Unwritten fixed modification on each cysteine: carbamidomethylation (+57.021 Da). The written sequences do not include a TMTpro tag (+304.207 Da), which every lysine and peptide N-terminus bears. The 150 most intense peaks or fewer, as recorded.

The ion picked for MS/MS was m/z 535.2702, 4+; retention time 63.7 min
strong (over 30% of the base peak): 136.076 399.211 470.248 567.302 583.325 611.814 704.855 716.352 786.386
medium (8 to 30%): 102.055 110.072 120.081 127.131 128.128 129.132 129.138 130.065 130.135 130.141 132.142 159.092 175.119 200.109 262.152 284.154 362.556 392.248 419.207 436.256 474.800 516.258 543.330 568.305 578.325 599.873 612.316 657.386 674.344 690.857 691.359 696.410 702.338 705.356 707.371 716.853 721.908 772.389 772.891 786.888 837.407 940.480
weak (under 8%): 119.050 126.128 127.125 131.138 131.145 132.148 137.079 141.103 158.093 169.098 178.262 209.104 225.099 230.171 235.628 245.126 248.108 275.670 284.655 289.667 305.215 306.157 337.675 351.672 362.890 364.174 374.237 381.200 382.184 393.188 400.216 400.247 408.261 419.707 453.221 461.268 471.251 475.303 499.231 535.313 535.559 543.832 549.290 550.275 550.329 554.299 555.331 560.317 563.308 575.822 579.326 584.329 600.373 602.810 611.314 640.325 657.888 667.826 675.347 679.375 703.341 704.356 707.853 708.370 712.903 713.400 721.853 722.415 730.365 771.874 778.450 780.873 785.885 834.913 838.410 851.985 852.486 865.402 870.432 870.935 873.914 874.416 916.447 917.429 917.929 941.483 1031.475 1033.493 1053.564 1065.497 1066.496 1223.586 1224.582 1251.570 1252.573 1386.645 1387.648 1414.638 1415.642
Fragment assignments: y1 (175.119), y2 (262.152), y3 (399.211), y3(2+) (200.109), y4 (470.248), y4(2+) (235.628), y5 (567.302), y5(2+) (284.154), y6 (730.365), y7 (916.447), y7(3+) (306.157), y8 (1031.475), y10(2+) (667.826), y11(2+) (716.352), y12(2+) (780.873), y13(2+) (873.914), b1 (392.248), b2 (578.325), b3 (707.371), b6(2+) (554.299), b7(2+) (611.814), b8(2+) (704.855), b9(2+) (786.386), b10(2+) (834.913), b11(2+) (870.432), y1-NH3 (158.093), y2-NH3 (245.126), y3-H2O (381.200), y3-NH3 (382.184), y4-NH3 (453.221), y5-H2O (549.290), y5-NH3 (550.275), y12-H2O(2+) (771.874), y13-NH3(2+) (865.402), b2-H2O (560.317), b7-H2O(2+) (602.810), a2 (550.329), a3 (679.375), internal-PA-CO (141.103), internal-PA (169.098), internal-AH (209.104), internal-HS (225.099), internal-PAHS (393.188), internal-FRD (419.207), internal-PFRD (516.258), internal-PFRDW (702.338), imm. E (102.055), imm. H (110.072), imm. F (120.081), imm. Y (136.076), imm. W (159.092), intact tag (305.215), tag reporter (126.128), tag reporter (127.125), tag reporter (127.131), tag reporter (128.128), tag reporter (129.132), tag reporter (129.138), tag reporter (130.135), tag reporter (130.141), tag reporter (131.138), tag reporter (131.145), tag reporter (132.142), tag reporter (132.148), imm. Y M+1 (137.079), y5(2+) M+1 (284.655), y3 M+1 (400.216), y4 M+1 (471.251), y5 M+1 (568.305), b2 M+1 (579.326), b7(2+) M+1 (612.316), internal-PFRDW M+1 (703.341), b8(2+) M+1 (705.356), b3 M+1 (708.370), y11(2+) M+1 (716.853), b9(2+) M+1 (786.888), b11(2+) M+1 (870.935), y13(2+) M+1 (874.416)
Suggested sequence: SWEPFRDWYPAHSR
Confidence: 0.99
Molecular formula: C94[13C]7H137N25[15N]2O25 | Theoretical neutral mass: 2137.0454 Da | Matched intensity: 69% | Protein match: Heat shock protein beta-1 (Hspb1, P14602) | Organism: Mus musculus | Observed mass: 2137.052 Da

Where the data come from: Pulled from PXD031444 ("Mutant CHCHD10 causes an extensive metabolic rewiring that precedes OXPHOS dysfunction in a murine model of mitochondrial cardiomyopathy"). The origin of the sample is Mus musculus. The sample: material: heart. Proteolytic enzyme: trypsin. Fragmentation: HCD; instrument: Orbitrap Fusion Lumos.